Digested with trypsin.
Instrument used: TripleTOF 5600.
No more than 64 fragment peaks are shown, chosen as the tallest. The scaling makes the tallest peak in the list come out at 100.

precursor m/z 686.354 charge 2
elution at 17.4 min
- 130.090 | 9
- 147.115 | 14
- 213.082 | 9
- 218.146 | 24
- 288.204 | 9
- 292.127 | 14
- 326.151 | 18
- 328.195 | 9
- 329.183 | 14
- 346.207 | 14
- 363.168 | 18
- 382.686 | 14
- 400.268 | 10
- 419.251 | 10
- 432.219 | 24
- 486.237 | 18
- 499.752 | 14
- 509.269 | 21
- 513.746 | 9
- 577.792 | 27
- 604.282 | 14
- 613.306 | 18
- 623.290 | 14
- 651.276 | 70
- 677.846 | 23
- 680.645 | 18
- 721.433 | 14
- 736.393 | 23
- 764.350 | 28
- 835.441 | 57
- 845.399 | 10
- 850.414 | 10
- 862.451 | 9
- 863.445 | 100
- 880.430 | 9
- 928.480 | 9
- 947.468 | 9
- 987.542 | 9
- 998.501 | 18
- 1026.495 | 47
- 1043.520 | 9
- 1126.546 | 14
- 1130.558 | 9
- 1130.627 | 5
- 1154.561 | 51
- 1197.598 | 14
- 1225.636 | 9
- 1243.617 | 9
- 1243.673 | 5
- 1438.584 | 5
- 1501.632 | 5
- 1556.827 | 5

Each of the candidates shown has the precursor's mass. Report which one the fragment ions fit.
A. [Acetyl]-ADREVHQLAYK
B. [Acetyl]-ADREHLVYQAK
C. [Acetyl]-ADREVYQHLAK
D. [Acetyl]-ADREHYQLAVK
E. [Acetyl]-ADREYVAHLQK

Candidate B. b and y ions matched to peaks: 3 for A, 16 for B, 6 for C, 7 for D and 3 for E.

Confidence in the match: secure
Fragment annotation:
147.115	y_1+
218.146	y_2+
292.127	int(YQ)
326.151	b_5++
328.195	y_3-H2O+
329.183	y_3-NH3+
346.207	y_3+
363.168	int(YQA)
382.686	b_6++
432.219	b_7++
509.269	y_4+
513.746	b_8++
577.792	b_9++
613.306	b_10++
623.290	a_5+
651.276	b_5+
677.846	prec-NH3++
721.433	y_6+
835.441	a_7+
863.445	b_7+
987.542	y_8+
998.501	a_8+
1026.495	b_8+
1154.561	b_9+